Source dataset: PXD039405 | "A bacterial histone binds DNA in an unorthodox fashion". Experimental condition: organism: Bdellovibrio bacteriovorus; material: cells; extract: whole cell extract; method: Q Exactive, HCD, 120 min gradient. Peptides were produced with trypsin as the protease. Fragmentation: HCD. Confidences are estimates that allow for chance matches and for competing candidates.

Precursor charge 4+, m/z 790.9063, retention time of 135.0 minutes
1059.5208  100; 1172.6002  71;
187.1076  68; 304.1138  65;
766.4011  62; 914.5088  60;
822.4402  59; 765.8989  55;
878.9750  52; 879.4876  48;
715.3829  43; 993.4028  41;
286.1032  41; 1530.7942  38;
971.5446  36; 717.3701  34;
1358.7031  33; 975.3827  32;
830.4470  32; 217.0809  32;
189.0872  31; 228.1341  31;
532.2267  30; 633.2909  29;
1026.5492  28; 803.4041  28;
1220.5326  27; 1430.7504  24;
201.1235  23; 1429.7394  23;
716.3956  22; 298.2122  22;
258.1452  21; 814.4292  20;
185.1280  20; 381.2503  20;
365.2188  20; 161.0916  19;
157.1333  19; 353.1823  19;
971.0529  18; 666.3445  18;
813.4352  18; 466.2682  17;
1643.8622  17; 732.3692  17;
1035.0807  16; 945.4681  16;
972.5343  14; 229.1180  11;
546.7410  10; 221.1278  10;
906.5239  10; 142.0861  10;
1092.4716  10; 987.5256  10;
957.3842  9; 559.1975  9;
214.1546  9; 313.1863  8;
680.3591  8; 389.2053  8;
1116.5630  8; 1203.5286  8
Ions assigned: y3 +FAK 365.2188; y6 +TNH 717.3701; y7 +L 830.4470; y8 +D 945.4681; y9 +N 1059.5208; y10 +I 1172.6002; y11 +K[+58.0055] 1358.7031; y12 +A 1429.7394; y12++ 715.3829; y13 +T 1530.7942; y13++ 765.8989; y14 +L 1643.8622; y14++ 822.4402; y15++ +L 878.9750; y16++ +A 914.5088; y17++ +I 971.0529; y18++ +Q 1035.0807; b2 +TS 189.0872; b3 +D 304.1138; b5 +LD 532.2267; b10 993.4028; b11 +V 1092.4716; b12 +Q 1220.5326; y2-NH3 201.1235; y7-NH3 813.4352; y18-NH3++ 1026.5492; b3-H2O 286.1032; b10-H2O 975.3827; a2 161.0916; internal-IA-CO 157.1333; internal-IA 185.1280; internal-DT 217.0809; internal-VQ 228.1341; internal-DL 229.1180; internal-AK[+58.0055] 258.1452; internal-IAL 298.2122; internal-QIA 313.1863; y13++ isotope 766.4011; y12 isotope 1430.7504
Proposed sequence: TSDLDTGSSEVQIALLTAK[+58.0055]INDLTNHFAK
Confidence in the match: likely